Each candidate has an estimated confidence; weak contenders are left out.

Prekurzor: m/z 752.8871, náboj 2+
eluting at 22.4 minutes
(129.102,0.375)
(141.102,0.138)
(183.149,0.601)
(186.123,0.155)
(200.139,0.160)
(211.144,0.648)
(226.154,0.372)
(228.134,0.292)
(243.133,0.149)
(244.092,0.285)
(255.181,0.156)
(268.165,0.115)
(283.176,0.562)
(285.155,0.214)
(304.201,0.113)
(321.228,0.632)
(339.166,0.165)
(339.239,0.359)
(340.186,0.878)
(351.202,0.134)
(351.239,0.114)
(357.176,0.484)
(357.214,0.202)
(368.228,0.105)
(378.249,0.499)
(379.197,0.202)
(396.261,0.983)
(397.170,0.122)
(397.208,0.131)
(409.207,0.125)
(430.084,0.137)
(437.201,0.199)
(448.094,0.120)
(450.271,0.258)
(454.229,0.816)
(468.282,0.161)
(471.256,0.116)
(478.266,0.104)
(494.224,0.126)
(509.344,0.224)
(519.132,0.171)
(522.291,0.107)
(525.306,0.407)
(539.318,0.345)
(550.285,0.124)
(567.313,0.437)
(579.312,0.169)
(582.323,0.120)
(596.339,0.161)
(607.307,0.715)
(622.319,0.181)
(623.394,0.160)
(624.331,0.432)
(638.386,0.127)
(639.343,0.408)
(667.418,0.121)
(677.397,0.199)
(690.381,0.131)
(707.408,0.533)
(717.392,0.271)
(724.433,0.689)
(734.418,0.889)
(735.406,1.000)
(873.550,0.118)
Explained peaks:
m/z 873.550: y8
m/z 448.094: b4
m/z 519.132: b5
m/z 430.084: b4-H2O
Peptide candidates:
- C[+39.9949]C[+57.0215]SGAIIVLTKSGR, toss-up, 40%

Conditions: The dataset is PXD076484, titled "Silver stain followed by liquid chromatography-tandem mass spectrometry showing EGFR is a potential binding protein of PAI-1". The sample derives from Homo sapiens. The sample: strain: Panc-1; material: pancreatic ductal adenocarcinoma cells; treatment: pull-down with bait Flag-PAI-1; extract: anti-Flag immunoprecipitate. Cleaved with trypsin. Spectra were acquired by HCD fragmentation; the instrument was Q Exactive Plus.